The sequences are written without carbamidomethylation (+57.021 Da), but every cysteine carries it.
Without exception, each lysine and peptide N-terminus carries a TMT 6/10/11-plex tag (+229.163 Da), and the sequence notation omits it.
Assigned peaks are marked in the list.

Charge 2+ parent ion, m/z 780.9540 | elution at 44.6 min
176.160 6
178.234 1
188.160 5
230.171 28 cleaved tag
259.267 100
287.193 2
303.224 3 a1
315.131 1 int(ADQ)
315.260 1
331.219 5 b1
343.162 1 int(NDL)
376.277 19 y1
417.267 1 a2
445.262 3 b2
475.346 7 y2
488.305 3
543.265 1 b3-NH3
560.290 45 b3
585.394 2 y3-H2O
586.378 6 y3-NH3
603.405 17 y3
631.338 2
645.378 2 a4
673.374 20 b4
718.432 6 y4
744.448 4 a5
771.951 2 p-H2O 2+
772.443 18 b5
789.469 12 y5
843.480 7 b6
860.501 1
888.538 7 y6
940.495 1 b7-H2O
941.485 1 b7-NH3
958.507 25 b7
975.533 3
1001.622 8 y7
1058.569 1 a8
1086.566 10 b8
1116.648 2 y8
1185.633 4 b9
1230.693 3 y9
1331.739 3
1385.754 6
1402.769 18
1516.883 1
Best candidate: TNDLVADQVK - 0.99
Mods: only the fixed ones
Formula: C62[13C]8H119N15[15N]2O22
Calculated monoisotopic mass: 1559.8925 Da
Error: +0.6 ppm
Explained intensity: 64%
Backbone bonds with an ion: 9 of 9
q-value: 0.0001
Protein: Triosephosphate isomerase (tpiA, P27876)
Neutral mass: 1559.893 Da

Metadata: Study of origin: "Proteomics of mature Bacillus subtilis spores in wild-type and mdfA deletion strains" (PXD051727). Material from Bacillus subtilis PY79 was analysed. The sample: strain: PY79; material: mature spores; extract: high pH reversed-phase peptide fraction; fraction: 3. Proteins were subjected to digestion with trypsin. What were the spectra measured on? Orbitrap Fusion.